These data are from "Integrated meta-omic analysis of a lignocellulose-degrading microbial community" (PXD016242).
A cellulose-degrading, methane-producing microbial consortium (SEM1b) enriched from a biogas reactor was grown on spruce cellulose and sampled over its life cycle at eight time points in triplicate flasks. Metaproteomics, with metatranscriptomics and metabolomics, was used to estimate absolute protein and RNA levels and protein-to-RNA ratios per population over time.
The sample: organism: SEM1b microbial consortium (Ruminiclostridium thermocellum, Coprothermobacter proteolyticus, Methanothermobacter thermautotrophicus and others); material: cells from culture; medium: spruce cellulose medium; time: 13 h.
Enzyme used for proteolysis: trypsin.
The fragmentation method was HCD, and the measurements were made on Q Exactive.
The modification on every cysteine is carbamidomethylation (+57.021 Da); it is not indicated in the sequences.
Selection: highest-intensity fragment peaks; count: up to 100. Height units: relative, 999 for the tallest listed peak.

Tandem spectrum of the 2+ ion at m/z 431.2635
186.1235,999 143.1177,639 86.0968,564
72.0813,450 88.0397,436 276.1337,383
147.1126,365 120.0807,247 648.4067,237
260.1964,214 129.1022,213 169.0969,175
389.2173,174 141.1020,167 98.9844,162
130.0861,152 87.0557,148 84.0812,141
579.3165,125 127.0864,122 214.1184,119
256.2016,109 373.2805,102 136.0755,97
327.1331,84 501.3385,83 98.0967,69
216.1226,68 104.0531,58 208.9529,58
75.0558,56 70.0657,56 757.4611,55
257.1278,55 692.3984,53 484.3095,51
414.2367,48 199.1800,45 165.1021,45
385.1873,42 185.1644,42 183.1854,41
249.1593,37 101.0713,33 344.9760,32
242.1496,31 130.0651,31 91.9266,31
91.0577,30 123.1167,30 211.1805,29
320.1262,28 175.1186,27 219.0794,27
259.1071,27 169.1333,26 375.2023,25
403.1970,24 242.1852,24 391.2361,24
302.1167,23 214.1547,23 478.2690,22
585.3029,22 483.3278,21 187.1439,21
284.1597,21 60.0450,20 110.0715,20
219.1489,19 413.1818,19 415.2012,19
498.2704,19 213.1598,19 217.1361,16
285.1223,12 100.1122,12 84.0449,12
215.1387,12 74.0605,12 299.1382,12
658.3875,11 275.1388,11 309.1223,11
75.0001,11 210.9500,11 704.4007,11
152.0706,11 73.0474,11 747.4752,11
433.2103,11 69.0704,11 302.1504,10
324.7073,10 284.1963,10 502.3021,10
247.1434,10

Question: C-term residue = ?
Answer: K, lysine.

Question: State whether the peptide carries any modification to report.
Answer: The answer is no.

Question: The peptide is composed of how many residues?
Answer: Residue count: 7.

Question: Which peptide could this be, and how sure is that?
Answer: NVFQIIK
Estimated probability: 0.99

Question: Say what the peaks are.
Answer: immonium V 72.0813 | immonium Q-NH3 84.0449 | immonium K-NH3 84.0812 | immonium L/I 86.0968 | a1 87.0557 | immonium Q 101.0713 | immonium F 120.0807 | y1-H2O 129.1022 | y1-NH3 130.0861 | y1 147.1126 | a2 186.1235 | b2 214.1184 | int(QI-CO) 214.1547 | int(VF-CO) 219.1489 | int(QI) 242.1496 | y2-H2O 242.1852 | int(VF) 247.1434 | y2 260.1964 | int(FQ) 276.1337 | y5^2 324.7073 | y3 373.2805 | int(VFQ) 375.2023 | int(FQI) 389.2173 | y4-H2O 483.3278 | y4-NH3 484.3095 | y4 501.3385 | int(FQII) 502.3021 | b5-NH3 585.3029 | y5 648.4067 | y6 747.4752

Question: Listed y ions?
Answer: y1, y2, y3, y4, y5 and y6.

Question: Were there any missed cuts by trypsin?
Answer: It has none.

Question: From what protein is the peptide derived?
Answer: F420-non-reducing hydrogenase subunit A (mvhA, Q50783, Methanothermobacter thermautotrophicus), residues 129 to 135.

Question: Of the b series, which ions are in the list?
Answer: b2.